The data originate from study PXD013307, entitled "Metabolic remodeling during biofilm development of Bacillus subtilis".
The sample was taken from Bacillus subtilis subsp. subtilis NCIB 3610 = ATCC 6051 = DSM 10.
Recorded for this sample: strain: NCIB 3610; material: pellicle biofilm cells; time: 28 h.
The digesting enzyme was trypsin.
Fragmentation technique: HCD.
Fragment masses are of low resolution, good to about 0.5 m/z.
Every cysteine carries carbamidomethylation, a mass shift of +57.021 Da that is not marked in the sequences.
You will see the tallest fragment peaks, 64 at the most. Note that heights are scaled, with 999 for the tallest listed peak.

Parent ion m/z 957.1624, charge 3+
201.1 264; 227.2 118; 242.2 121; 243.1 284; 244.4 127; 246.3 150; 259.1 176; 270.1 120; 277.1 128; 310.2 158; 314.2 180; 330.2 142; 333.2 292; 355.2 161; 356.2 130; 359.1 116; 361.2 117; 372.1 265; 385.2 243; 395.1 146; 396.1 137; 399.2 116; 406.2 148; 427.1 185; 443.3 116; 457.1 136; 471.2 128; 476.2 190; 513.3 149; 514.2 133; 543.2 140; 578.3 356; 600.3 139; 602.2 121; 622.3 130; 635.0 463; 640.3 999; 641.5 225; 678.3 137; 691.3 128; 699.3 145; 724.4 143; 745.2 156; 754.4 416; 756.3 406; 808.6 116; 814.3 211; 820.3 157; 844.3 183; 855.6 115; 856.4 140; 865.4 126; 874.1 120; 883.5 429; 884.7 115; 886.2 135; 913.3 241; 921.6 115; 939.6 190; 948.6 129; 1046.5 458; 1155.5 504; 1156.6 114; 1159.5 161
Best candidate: RIDPCGDVLELLEEALYENPPLSVK (99%)
Monoisotopic mass: 2868.4579 Da
Precursor mass error: +2.6 ppm
Share of listed intensity explained: 56%
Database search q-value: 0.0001
Protein: DNA mismatch repair protein MutS (mutS, P49849)
Position in protein: 383-407
Taxon: Bacillus subtilis
Ion assignments:
246.3,y2
333.2,y3
543.2,y5
640.3,y6
754.4,y7
883.5,y8
1046.5,y9
1159.5,y10
745.2,y13(2+)
270.1,b2
385.2,b3
699.3,b6
814.3,b7
913.3,b8
457.1,b8(2+)
1155.5,b10
578.3,b10(2+)
635.0,b11(2+)
691.3,b12(2+)
756.3,b13(2+)
820.3,b14(2+)
856.4,b15(2+)
865.4,y8-H2O
242.2,a2
641.5,y6 isotope
884.7,y8 isotope
1156.6,b10 isotope